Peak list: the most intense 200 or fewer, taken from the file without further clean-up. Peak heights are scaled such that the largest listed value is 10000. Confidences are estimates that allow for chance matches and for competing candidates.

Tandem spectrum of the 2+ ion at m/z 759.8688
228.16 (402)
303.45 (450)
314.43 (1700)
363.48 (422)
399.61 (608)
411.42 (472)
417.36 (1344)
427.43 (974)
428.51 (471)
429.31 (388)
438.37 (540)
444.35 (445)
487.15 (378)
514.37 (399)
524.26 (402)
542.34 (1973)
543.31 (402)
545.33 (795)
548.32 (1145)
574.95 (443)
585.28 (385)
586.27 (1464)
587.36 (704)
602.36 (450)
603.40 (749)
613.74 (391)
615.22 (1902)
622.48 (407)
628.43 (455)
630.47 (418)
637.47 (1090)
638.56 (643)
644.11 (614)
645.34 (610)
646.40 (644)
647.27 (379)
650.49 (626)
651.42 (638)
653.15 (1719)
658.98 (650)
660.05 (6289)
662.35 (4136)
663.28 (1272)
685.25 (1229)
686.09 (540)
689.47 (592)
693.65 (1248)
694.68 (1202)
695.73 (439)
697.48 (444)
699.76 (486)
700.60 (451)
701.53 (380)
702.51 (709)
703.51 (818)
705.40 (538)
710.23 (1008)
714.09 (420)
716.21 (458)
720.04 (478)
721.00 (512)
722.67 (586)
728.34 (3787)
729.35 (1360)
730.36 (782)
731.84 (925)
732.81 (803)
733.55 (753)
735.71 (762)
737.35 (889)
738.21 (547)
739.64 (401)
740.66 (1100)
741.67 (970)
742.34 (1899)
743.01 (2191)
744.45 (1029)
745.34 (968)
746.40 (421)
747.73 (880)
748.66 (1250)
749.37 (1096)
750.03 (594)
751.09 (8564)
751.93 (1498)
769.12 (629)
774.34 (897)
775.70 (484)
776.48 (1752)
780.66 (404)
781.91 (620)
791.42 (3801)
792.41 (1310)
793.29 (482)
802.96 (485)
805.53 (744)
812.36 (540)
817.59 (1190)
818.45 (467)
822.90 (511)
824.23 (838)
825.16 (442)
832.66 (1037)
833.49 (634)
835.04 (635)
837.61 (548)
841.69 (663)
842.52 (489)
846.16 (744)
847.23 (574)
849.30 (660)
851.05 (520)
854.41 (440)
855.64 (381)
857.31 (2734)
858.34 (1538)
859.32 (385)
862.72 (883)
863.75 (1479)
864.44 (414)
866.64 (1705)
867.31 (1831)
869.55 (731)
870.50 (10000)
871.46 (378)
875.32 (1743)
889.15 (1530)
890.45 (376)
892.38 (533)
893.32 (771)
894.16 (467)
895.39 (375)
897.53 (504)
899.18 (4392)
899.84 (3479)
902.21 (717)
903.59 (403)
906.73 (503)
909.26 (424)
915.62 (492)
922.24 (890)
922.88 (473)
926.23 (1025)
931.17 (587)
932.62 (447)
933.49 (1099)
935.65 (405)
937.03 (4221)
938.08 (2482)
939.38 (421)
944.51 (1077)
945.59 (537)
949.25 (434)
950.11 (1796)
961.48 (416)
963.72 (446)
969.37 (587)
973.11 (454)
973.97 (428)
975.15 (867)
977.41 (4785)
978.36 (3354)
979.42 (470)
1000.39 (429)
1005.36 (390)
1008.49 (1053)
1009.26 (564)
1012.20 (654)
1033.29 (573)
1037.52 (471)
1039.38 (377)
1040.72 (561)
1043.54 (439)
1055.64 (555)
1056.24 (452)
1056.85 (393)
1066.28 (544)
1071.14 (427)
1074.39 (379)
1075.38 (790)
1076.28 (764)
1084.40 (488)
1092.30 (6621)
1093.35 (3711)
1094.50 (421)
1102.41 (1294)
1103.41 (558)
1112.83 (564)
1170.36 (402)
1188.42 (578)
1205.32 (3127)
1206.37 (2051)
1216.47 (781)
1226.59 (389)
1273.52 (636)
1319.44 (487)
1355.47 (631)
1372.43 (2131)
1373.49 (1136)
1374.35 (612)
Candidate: AEILDWENMNGVK (prob. 0.99)
Mods: none | Calculated monoisotopic mass: 1517.7184 Da | Mass error: +3.0 ppm | Matched intensity: 35% | Backbone bonds with an ion: 11 of 12 | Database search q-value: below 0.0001 | Protein: Septin-type G domain-containing protein (BEMITA_LOCUS10470, A0A9P0G5N1) | Protein's organism: Bemisia tabaci | Observed mass: 1517.723 Da | Stretches of unproven order: A1-E2
Fragment assignments: 417.36 (y4), 548.32 (y5), 662.35 (y6), 791.42 (y7), 977.41 (y8), 1092.30 (y9), 1205.32 (y10), 660.05 (y11^2+), 427.43 (b4), 542.34 (b5), 728.34 (b6), 857.31 (b7), 1102.41 (b9), 1216.47 (b10), 1273.52 (b11), 1372.43 (b12), 774.34 (y7-17), 524.26 (b5-18), 710.23 (b6-18), 1084.40 (b9-18), 751.09 (parent-18^2+), 543.31 (b5 iso1), 663.28 (y6 iso1), 729.35 (b6 iso1), 792.41 (y7 iso1), 858.34 (b7 iso1), 978.36 (y8 iso1), 1093.35 (y9 iso1), 1103.41 (b9 iso1), 1206.37 (y10 iso1), 1373.49 (b12 iso1)

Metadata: Derived from Bemisia tabaci. Sample conditions: material: whole adult insects; medium: cotton seedlings. Digestion: trypsin. Instrument = LTQ Orbitrap Velos. Fragment tolerance: 0.5 m/z.